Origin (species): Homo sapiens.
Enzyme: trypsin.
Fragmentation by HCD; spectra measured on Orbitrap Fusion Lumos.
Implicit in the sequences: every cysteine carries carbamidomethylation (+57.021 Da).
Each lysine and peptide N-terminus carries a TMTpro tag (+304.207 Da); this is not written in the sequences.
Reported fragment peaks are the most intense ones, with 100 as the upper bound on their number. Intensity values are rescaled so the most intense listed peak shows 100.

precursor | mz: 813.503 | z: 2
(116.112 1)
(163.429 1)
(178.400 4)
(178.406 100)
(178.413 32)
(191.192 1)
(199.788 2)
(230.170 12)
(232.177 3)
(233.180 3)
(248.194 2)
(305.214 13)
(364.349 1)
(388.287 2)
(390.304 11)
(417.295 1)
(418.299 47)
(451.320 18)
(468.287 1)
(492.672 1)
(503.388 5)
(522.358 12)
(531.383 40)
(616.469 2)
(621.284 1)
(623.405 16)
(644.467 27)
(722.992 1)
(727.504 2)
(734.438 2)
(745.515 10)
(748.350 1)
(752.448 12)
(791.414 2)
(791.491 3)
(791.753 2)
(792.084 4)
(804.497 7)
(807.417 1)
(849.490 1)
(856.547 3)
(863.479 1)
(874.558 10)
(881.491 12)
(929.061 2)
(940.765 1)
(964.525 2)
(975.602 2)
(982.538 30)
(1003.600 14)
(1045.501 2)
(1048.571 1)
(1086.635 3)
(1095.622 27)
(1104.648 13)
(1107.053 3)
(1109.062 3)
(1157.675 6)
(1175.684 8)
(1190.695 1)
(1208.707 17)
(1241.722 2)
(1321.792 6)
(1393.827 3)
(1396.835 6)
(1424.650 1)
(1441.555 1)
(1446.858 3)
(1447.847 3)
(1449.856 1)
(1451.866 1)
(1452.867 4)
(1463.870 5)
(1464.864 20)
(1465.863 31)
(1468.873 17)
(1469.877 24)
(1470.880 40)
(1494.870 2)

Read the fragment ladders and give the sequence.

The precursor, m/z 813.503 with charge state 2+, has neutral mass 1624.991 Da.

With water plus a proton (19.018) as the starting point, the y ladder from the C-terminus reads:
y1 451.320: +432.302 = K(+304.21)
y2 522.358: +71.038 = A
y3 623.405: +101.047 = T
y4 752.448: +129.043 = E
y5 881.491: +129.043 = E
y6 982.538: +101.047 = T
y7 1095.622: +113.084 = L/I
y8 1208.707: +113.085 = L/I
Last y -> MH+ (whole peptide): 417.29 = L/I with the terminal +304.21

b series, read from the N-terminus, beginning at a proton (1.007):
b1 418.299: +417.292 = L/I with the terminal +304.21
b2 531.383: +113.084 = L/I
b3 644.467: +113.084 = L/I
b4 745.515: +101.048 = T
b5 874.558: +129.043 = E
b6 1003.600: +129.042 = E
b7 1104.648: +101.048 = T
b8 1175.684: +71.036 = A
Mass difference, last b ion to MH+ minus H2O: 432.30 = K(+304.21)

The sequence assigned to this spectrum is LIITEETAK, and its computed mass is 1624.990 Da. Caveat: nothing in these steps tells L from I.

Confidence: near certain, 99%
Fragment matches: whole tag at 305.214; a1 at 390.304; b1 at 418.299; y1 at 451.320; a2 at 503.388; y2 at 522.358; b2 at 531.383; a3 at 616.469; y3 at 623.405; b3 at 644.467; b4-H2O at 727.504; y4-H2O at 734.438; b4 at 745.515; y4 at 752.448; parent-H2O^2+ at 804.497; b5-H2O at 856.547; y5-H2O at 863.479; b5 at 874.558; y5 at 881.491; y6-H2O at 964.525; a6 at 975.602; y6 at 982.538; b6 at 1003.600; b7-H2O at 1086.635; y7 at 1095.622; b7 at 1104.648; b8-H2O at 1157.675; b8 at 1175.684; y8-H2O at 1190.695; y8 at 1208.707